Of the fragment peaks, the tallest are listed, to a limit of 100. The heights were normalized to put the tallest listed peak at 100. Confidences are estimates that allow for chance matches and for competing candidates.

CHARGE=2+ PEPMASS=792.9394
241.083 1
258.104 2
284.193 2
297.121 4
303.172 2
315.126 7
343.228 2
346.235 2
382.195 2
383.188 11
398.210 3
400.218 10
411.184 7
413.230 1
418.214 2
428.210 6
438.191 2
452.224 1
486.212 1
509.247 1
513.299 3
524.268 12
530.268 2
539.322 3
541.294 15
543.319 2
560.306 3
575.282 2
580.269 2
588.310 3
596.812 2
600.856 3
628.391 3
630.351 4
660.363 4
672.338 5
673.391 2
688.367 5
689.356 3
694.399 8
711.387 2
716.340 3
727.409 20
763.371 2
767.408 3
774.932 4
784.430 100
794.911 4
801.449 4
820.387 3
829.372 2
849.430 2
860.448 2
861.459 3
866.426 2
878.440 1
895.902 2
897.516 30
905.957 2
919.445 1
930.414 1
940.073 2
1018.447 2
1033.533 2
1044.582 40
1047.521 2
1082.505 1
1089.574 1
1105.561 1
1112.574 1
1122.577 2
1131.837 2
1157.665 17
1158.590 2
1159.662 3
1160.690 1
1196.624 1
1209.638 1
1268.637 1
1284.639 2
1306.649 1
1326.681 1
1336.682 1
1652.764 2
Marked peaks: 630.35 -> y6; 727.41 -> y7 +P; 784.43 -> y8 +G; 897.52 -> y9 +I; 1044.58 -> y10 +F; 1157.67 -> y11 +I; 258.10 -> b2 +QE; 315.13 -> b3 +G; 428.21 -> b4 +I; 541.29 -> b5 +I; 688.37 -> b6 +F; 801.45 -> b7 +I; 767.41 -> y8-NH3; 241.08 -> b2-NH3; 297.12 -> b3-H2O; 411.18 -> b4-NH3; 524.27 -> b5-NH3; 1122.58 -> b11-NH3; 400.22 -> a4; 513.30 -> a5
Rank 1: QEGIIFIGPPSSAIR
Posterior probability: 99%
Theoretical neutral mass: 1583.8671 Da
Precursor error: -1.8 ppm
Species: Mus musculus
Observed mass: 1583.864 Da

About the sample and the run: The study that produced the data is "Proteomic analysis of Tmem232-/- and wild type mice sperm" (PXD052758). In terms of species, the sample is from Mus musculus. The sample: material: sperm from caudal epididymis; time: 8 weeks old; multiplexed genotypes: Tmem232 knockout and wild type. Digestion enzyme: trypsin. The peptides were measured on timsTOF Pro. The peak lists were processed by MaxQuant, which moves fragments of known charge to their 1+ m/z.